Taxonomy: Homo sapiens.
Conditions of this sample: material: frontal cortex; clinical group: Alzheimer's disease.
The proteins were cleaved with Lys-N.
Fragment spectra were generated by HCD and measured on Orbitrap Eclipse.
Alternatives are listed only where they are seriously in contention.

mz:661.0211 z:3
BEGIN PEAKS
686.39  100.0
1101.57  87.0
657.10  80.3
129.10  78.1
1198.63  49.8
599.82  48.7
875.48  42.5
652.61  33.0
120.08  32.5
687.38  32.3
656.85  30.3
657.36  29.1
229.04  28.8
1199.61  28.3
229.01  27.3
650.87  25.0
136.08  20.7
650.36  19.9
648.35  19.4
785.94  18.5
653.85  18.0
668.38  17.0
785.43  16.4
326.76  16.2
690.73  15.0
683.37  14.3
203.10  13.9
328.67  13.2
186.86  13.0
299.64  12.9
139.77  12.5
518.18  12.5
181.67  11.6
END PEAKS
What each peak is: 120.08 is b2-H2O^2 | 599.82 is y11^2 | 648.35 is y5 | 668.38 is b7-H2O | 686.39 is b7 | 875.48 is y8 | 1101.57 is y10 | 1198.63 is y11
Top candidate: KQIATSGPPPEGGLRWTVS
Confidence: highly likely, 90%
Competing matches: -
Calculated monoisotopic mass: 1980.0429 Da
Precursor error: -0.7 ppm
Share of listed intensity explained: 39%
Bond coverage: 5 of 18
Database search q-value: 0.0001
Taxon: Homo sapiens
Neutral mass: 1980.041 Da